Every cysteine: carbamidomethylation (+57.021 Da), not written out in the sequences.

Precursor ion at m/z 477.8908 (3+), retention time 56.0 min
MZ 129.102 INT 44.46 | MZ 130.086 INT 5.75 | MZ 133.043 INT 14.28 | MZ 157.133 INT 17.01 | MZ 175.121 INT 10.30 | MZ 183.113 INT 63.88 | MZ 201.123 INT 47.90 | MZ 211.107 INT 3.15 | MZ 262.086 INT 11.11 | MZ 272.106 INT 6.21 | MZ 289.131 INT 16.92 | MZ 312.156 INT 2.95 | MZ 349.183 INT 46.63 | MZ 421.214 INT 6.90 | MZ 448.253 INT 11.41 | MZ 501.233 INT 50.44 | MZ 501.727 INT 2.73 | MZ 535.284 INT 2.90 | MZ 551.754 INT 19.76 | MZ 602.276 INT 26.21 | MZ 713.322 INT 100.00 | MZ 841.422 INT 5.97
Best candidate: EVTTCKPDYYR, probability 99%
PTMs: only the fixed ones; Formula: C62H94N16O21S; Theoretical neutral mass: 1430.6500 Da; Mass error: +0.4 ppm; Matched intensity: 61%; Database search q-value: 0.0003; Neutral mass: 1430.651 Da
Peaks accounted for:
713.322 → y5
501.233 → y7^2
201.123 → a2
602.276 → y9^2
551.754 → y8^2
289.131 → int. CK
133.043 → C(cam) immonium
262.086 → int. TC
175.121 → y1
421.214 → y6^2
841.422 → y6
211.107 → b2-H2O
312.156 → b3-H2O

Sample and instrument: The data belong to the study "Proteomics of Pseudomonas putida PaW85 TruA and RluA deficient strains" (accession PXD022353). In terms of species, the sample is from Pseudomonas putida KT2440. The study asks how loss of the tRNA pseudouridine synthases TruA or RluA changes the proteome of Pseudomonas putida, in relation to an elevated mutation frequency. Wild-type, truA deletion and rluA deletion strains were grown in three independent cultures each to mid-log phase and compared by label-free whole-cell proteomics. Experimental condition: strain: PaW85 (KT2440 isogenic); material: whole cells; genotype: truA deletion; medium: M9 glucose + casamino acids; time: mid-log phase. The proteins were cleaved with trypsin. Which instrument? LTQ Orbitrap XL.